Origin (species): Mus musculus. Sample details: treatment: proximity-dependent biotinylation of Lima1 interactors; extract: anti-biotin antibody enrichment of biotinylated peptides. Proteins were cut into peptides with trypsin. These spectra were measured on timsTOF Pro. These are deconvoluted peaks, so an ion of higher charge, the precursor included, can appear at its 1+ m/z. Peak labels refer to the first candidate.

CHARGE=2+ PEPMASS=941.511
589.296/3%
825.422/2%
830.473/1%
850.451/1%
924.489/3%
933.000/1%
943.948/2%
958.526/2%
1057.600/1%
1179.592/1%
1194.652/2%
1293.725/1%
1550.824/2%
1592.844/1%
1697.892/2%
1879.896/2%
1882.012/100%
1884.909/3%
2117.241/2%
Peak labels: 589.30: b(5); 825.42: b(7); 830.47: y(7); 924.49: b(8); 933.00: parent-NH3 2+; 958.53: y(8); 1057.60: y(9); 1194.65: y(10); 1293.73: y(11); 1550.82: y(13); 1697.89: y(14); 1882.01: parent
Hits:
1. AIFQEVHVQSLLQVDR	0.90
PTMs: none | Formula: C84H136N24O25 | Calculated monoisotopic mass: 1881.0108 Da | Share of listed intensity explained: 90% | Bond coverage: 7 of 15 | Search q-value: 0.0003 | From protein: MMS19 nucleotide excision repair protein homolog (Mms19, Q9D071) | Species: Mus musculus | Residues the ladder does not order: A1-I2, Q4-E5, S10-R16